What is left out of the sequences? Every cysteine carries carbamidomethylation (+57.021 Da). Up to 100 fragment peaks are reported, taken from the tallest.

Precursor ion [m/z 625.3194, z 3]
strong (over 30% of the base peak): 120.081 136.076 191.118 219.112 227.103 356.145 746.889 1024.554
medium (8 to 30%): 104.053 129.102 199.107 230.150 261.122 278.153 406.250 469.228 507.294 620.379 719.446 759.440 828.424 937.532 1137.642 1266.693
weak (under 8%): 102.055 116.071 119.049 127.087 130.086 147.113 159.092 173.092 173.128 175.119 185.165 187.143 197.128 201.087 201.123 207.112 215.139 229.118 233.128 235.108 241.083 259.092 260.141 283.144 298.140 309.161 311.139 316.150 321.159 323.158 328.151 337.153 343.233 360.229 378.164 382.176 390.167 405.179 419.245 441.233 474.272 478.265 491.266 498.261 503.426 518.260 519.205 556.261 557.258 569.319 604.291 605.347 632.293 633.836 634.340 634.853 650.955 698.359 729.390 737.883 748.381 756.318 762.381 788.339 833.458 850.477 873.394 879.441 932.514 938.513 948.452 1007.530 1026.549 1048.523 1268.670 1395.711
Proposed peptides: {"AFYPEEISSMVLTKMK": 0.99}
Modifications: none; Formula: C85H136N18O25S2; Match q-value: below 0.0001; Source protein: Heat shock 70 kDa protein 1A (HSPA1A, P0DMV8); Location: 113-128; Taxon: Homo sapiens; Precursor neutral mass: 1872.936 Da
What each peak is: 102.055 imm E; 104.053 imm M; 120.081 imm F; 129.102 y(1)-H2O; 130.086 y(1)-NH3; 136.076 imm Y; 147.113 y(1); 173.128 int IS-CO; 187.143 int LT-CO; 191.118 a(2); 197.128 int LT-H2O; 199.107 int PE-CO; 201.123 int IS; 215.139 int LT; 219.112 b(2); 227.103 int PE; 230.150 int TK; 241.083 int EE-H2O; 259.092 int EE; 260.141 y(2)-H2O; 261.122 y(2)-NH3; 278.153 y(2); 283.144 int FY-CO; 311.139 int FY; 343.233 int LTK; 356.145 int PEE; 360.229 y(6)²⁺; 382.176 b(3); 390.167 int YPE; 405.179 int SSMV; 406.250 y(3); 469.228 int PEEI; 474.272 int LTKM; 498.261 y(13)³⁺; 507.294 y(4); 519.205 int YPEE; 556.261 int PEEIS; 569.319 y(10)²⁺; 620.379 y(5); 633.836 y(11)²⁺; 634.340 y(11)²⁺ 13C; 698.359 y(12)²⁺; 719.446 y(6); 737.883 y(13)-H2O²⁺; 746.889 y(13)²⁺; 828.424 y(14)²⁺; 833.458 y(7)-NH3; 850.477 y(7); 937.532 y(8); 1007.530 y(9)-NH3; 1024.554 y(9); 1137.642 y(10); 1266.693 y(11); 1395.711 y(12)

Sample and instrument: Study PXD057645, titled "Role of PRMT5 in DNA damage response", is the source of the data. The sample material stems from Homo sapiens. Proteolysis was carried out with trypsin. Tandem mass spectra were obtained on Orbitrap Exploris 240 by means of HCD fragmentation.